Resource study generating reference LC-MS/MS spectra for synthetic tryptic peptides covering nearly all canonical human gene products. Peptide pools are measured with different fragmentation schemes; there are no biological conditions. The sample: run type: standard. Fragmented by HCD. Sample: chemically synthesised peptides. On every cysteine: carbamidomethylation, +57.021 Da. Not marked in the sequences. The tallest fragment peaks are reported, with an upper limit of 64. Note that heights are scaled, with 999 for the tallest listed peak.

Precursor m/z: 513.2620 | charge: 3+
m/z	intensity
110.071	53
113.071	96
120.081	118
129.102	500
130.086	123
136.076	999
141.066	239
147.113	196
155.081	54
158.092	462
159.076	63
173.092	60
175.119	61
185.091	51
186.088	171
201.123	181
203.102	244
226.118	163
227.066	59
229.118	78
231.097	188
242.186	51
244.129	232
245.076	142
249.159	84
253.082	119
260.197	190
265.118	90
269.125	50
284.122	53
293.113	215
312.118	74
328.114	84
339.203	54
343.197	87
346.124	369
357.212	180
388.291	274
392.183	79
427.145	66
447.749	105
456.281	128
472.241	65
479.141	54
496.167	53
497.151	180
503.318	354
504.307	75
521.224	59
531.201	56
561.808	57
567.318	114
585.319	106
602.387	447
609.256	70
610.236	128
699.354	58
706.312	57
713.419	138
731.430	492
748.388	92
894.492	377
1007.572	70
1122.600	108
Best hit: NATEDLYEVDKLK, probability 99%
Calculated mass: 1536.7672 Da | Intensity explained: 77% | Backbone bonds with an ion: 10 of 12 | Measured neutral mass: 1536.764 Da
Labelled peaks:
110.071	53	?
113.071	96	?
120.081	118	?
129.102	500	y1-18
130.086	123	y1-17
136.076	999	Y immonium
141.066	239	?
147.113	196	y1
155.081	54	internal AT-18
158.092	462	a2
159.076	63	?
173.092	60	internal AT
175.119	61	?
185.091	51	?
186.088	171	b2
201.123	181	internal DL-28
203.102	244	internal TE-28
226.118	163	?
227.066	59	internal ED-18
229.118	78	internal DL
231.097	188	internal TE
242.186	51	y2-18
244.129	232	internal DK
245.076	142	internal ED
249.159	84	?
253.082	119	?
260.197	190	y2
265.118	90	internal YE-28
269.125	50	b3-18
284.122	53	?
293.113	215	internal YE
312.118	74	?
328.114	84	internal TED-18
339.203	54	?
343.197	87	internal VDK
346.124	369	internal TED
357.212	180	y6-18^2+
388.291	274	y3
392.183	79	internal DLY
427.145	66	?
447.749	105	y7^2+
456.281	128	internal VDKL
472.241	65	internal EVDK
479.141	54	?
496.167	53	?
497.151	180	?
503.318	354	y4
504.307	75	?
521.224	59	internal EDLY
531.201	56	b5
561.808	57	y9^2+
567.318	114	?
585.319	106	?
602.387	447	y5
609.256	70	?
610.236	128	?
699.354	58	?
706.312	57	?
713.419	138	y6-18
731.430	492	y6
748.388	92	?
894.492	377	y7
1007.572	70	y8
1122.600	108	y9